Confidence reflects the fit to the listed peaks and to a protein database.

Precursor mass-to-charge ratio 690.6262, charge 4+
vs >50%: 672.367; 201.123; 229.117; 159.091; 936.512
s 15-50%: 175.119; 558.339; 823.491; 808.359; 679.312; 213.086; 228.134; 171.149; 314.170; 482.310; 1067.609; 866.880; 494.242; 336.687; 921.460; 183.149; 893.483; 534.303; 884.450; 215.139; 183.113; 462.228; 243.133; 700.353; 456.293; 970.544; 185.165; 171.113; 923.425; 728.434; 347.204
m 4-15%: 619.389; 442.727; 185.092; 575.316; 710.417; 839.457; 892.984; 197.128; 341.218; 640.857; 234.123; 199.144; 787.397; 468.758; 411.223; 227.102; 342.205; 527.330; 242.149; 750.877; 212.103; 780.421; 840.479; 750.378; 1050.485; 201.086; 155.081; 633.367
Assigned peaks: 171.149 = a(2), 175.119 = y(1), 199.144 = b(2), 314.170 = b(3), 336.687 = y(6)(2+), 347.204 = y(3), 442.727 = y(8)(2+), 462.228 = y(4), 575.316 = y(5), 633.367 = internal-PTLHAL, 672.367 = y(6), 787.397 = y(7), 884.450 = y(8)
Candidates:
1. VVDITSTALPTLHALLETPDPLDTAR (90%)
Elemental formula: C122H203N31O41
Calculated monoisotopic mass: 2758.4753 Da
Share of listed intensity explained: 24%
Organism: Ruegeria pomeroyi
Neutral mass: 2758.476 Da
Likely co-fragmented peptide: VAGLDLPNPVGLAAGFDKNAEALAPLAR, 4+, precursor 690.88. Ions: 171.113 = b(2), 228.134 = b(3), 341.218 = b(4), 456.293 = y(4), 527.330 = y(5), 780.421 = b(8)

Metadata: The study's record names Alteromonas macleodii and Ruegeria pomeroyi DSS-3. Sample details: strain: DSS-3; material: cells; medium: glucose + acetate. The digestion used trypsin. Which instrument? Orbitrap Fusion.